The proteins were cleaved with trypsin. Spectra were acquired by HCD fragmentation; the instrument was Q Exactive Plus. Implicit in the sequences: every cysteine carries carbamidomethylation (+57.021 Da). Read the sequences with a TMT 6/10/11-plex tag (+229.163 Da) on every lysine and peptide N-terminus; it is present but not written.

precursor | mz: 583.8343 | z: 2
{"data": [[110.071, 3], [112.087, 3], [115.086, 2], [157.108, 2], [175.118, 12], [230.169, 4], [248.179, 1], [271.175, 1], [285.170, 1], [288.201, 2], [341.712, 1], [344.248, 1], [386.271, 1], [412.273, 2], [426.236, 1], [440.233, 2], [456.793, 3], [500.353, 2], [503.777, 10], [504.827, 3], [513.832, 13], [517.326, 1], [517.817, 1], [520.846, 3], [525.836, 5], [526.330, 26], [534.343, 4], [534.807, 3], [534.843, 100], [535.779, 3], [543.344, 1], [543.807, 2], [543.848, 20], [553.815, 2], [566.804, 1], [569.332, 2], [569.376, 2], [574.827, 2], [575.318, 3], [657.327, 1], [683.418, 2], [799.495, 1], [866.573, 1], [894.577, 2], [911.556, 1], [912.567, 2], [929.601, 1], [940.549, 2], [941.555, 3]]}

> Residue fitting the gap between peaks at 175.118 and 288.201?
The difference is 113.083, which corresponds to leucine or isoleucine (L/I), residue mass 113.084.

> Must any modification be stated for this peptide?
Yes, as follows: phosphorylation on S3.

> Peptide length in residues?
A total of 7 residues.

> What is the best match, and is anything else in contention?
RNS[Phospho]LVLR
Confidence: very strong, 99%

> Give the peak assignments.
175.118 [y(1)], 288.201 [y(2)], 500.353 [y(4)], 386.271 [b(1)], 440.233 [b(5)^2], 157.108 [y(1)-H2O], 271.175 [y(2)-NH3], 569.376 [y(5)-H3PO4], 683.418 [y(6)-H3PO4], 569.332 [b(3)-H3PO4], 341.712 [b(4)-H3PO4^2], 534.843 [prec-H3PO4^2], 574.827 [prec-H2O^2], 575.318 [prec-NH3^2], 112.087 [immonium R-NH3], 230.169 [whole tag]